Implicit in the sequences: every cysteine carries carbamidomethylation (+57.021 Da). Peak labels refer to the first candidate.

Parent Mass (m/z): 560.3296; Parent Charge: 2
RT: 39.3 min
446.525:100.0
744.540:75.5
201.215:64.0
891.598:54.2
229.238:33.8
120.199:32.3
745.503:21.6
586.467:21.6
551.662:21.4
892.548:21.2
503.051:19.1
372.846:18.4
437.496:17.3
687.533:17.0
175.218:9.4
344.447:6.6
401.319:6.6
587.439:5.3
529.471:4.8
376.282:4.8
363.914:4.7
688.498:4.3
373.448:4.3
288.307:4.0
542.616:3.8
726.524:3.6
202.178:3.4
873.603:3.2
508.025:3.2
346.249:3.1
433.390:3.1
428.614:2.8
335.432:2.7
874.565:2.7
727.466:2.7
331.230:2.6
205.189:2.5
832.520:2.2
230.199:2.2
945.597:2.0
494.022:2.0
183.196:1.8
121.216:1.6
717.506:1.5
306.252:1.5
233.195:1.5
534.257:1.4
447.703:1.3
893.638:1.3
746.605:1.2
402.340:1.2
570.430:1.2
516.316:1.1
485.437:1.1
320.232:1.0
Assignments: 534.257 (b5)
Suggested sequence: DLFGTGKLIR
Confidence: tentative
Next best: n/a
Precursor neutral mass: 1118.645 Da

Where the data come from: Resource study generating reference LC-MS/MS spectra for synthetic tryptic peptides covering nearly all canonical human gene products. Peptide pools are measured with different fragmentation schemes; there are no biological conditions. Sample conditions: run type: standard. Peptides were fragmented with HCD. These are synthetic peptides, not a digest.